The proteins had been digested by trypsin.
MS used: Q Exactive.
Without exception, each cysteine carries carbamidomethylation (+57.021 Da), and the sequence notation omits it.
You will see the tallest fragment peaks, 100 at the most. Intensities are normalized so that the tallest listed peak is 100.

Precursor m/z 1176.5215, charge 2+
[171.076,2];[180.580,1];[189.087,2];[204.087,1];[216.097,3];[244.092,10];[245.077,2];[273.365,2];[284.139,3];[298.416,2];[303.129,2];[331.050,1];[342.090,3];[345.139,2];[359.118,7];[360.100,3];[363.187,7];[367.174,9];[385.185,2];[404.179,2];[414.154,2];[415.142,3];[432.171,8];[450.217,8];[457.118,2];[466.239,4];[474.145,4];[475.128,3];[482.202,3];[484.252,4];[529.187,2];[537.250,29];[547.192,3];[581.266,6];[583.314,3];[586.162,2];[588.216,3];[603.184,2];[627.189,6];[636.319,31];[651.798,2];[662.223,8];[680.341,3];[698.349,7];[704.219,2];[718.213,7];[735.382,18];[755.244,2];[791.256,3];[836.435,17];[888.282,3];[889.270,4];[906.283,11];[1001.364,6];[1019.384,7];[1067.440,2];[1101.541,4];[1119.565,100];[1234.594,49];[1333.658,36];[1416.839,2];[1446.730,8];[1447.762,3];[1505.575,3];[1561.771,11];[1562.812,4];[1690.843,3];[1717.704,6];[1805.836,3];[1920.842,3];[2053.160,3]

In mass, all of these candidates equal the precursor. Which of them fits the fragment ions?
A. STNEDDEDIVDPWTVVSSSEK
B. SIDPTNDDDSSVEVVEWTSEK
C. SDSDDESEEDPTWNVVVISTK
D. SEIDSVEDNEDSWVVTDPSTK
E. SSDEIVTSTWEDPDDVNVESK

Choice A, STNEDDEDIVDPWTVVSSSEK.

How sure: 0.99
Interpreted peaks: 363.187 (y3); 450.217 (y4); 537.250 (y5); 636.319 (y6); 735.382 (y7); 836.435 (y8); 1119.565 (y10); 1234.594 (y11); 1333.658 (y12); 1446.730 (y13); 1561.771 (y14); 1805.836 (y16); 1920.842 (y17); 189.087 (b2); 303.129 (b3); 432.171 (b4); 547.192 (b5); 662.223 (b6); 791.256 (b7); 906.283 (b8); 1019.384 (b9); 1101.541 (y10-18); 171.076 (b2-18); 414.154 (b4-18); 415.142 (b4-17); 529.187 (b5-18); 888.282 (b8-18); 889.270 (b8-17); 1001.364 (b9-18); 404.179 (a4); 216.097 (internal TN); 244.092 (internal NE); 245.077 (internal ED); 284.139 (internal PW); 342.090 (internal EDD-18); 345.139 (internal TNE); 359.118 (internal NED); 360.100 (internal EDD); 367.174 (internal PWT-18); 385.185 (internal PWT); 474.145 (internal NEDD); 475.128 (internal DDED); 484.252 (internal PWTV)